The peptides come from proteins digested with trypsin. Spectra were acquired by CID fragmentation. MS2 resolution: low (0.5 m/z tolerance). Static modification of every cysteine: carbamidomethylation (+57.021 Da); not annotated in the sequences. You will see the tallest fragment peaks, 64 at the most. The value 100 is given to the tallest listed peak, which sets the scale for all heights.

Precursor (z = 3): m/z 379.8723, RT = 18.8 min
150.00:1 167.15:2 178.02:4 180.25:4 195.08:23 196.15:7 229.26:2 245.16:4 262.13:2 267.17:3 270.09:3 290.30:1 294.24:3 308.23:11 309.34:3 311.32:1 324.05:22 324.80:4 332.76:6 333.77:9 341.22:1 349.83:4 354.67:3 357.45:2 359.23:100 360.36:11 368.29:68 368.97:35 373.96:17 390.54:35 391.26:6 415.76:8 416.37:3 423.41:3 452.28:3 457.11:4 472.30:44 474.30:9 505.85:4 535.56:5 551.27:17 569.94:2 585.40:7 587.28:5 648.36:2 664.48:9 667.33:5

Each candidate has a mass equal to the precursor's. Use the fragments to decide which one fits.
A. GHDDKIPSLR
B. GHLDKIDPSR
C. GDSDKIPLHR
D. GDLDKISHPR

(B)
The number of matched b and y ions is 5 for A, 15 for B, 3 for C and 1 for D.

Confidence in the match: 99%
Identified fragments: 262.13 -> y2; 359.23 -> y3; 474.30 -> y4; 587.28 -> y5; 294.24 -> y5 2+; 415.76 -> y7 2+; 472.30 -> y8 2+; 195.08 -> b2; 308.23 -> b3; 551.27 -> b5; 664.48 -> b6; 332.76 -> b6 2+; 390.54 -> b7 2+; 245.16 -> y2-NH3; 324.05 -> b6-H2O 2+ or b6-NH3 2+; 373.96 -> precursor-H2O 3+; 360.36 -> y3 iso1